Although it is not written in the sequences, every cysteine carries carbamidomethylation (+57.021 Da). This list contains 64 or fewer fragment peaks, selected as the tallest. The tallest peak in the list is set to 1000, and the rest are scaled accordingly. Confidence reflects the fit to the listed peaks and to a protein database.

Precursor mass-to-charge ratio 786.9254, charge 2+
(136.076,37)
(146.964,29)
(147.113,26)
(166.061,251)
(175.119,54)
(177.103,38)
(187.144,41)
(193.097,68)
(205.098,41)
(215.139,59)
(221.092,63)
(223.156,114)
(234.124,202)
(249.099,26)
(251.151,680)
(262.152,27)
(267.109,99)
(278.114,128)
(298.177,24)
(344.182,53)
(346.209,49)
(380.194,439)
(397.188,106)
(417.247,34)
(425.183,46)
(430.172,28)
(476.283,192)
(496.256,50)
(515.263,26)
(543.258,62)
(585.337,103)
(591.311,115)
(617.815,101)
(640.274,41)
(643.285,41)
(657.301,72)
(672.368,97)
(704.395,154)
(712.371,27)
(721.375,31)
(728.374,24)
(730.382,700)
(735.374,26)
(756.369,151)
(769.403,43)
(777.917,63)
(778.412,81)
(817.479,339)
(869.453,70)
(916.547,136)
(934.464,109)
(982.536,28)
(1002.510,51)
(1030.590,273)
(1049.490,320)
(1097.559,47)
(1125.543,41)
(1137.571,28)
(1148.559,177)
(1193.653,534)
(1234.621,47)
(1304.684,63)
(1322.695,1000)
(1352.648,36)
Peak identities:
| m/z | ion |
|---|---|
| 175.119 | y1 +R |
| 262.152 | y2 +S |
| 476.283 | y4 +TL |
| 591.311 | y5 +D |
| 704.395 | y6 +L |
| 817.479 | y7 +L |
| 916.547 | y8 +V |
| 1030.590 | y9 +N |
| 1193.653 | y10 +Y |
| 1322.695 | y11 +E |
| 730.382 | y12(2+) +H |
| 251.151 | b2 +IH |
| 380.194 | b3 +E |
| 543.258 | b4 +Y |
| 657.301 | b5 +N |
| 756.369 | b6 +V |
| 869.453 | b7 +L |
| 982.536 | b8 +L |
| 1097.559 | b9 +D |
| 1304.684 | y11-H2O |
| 721.375 | y12-H2O(2+) |
| 640.274 | b5-NH3 |
| 223.156 | a2 |
| 515.263 | a4 |
| 728.374 | a6 |
| 777.917 | precursor-H2O(2+) |
| 778.412 | precursor-NH3(2+) |
| 187.144 | int(TL-CO) |
| 215.139 | int(TL) |
| 249.099 | int(HE-H2O) |
| 267.109 | int(HE) |
| 278.114 | int(YN) |
| 430.172 | int(HEY) |
| 136.076 | imm. Y |
Leading candidate: IHEYNVLLDTLSR
Reliability: very high, 99%
Modified residues: none
Calculated mass: 1571.8308 Da
Mass error: +3.5 ppm
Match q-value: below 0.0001
Order taken from the database: T10-L11

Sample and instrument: Sample: Cricetulus griseus. Cleaved with trypsin. The instrument was Orbitrap Eclipse, and the fragmentation method was HCD.